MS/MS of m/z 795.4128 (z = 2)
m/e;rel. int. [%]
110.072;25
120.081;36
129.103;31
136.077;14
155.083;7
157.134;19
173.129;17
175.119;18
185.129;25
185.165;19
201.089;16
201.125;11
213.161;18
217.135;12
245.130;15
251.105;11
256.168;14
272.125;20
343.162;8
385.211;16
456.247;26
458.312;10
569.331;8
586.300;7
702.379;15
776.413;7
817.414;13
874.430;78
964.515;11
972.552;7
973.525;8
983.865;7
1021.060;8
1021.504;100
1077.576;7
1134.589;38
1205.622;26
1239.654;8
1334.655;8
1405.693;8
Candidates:
- ALAEALFGDEDALVR (near certain, 99%)
Mods: none
Formula: C70H112N18O24
Monoisotopic mass: 1588.8097 Da
Share of listed intensity explained: 71%
Backbone bonds with an ion: 10 of 14
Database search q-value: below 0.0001
Fragment assignments:
immonium F: 120.081
a2: 157.134
y1: 175.119
b2: 185.129
LV-CO internal: 185.165
AE internal: 201.089
LV internal: 213.161
b3: 256.168
AEA internal: 272.125
b4: 385.211
b5: 456.247
y4: 458.312
b6: 569.331
y6: 702.379
y7: 817.414
y8: 874.430
y9: 1021.504
y10: 1134.589
y11: 1205.622
y12: 1334.655
y13: 1405.693

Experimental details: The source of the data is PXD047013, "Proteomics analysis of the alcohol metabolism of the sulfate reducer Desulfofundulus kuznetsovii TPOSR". Sample from Desulfofundulus sp. TPOSR. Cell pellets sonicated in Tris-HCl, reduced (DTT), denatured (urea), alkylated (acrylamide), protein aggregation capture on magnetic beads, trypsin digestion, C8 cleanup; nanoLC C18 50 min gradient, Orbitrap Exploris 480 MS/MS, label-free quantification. Sample conditions: strain: TPOSR (DSM 110707); genome: GCF_011393055.1; material: cells; treatment: lactate (20 mM) as electron donor; time: mid-exponential phase. The proteins underwent trypsin digestion. Instrument = Orbitrap Exploris 480; fragmentation = HCD.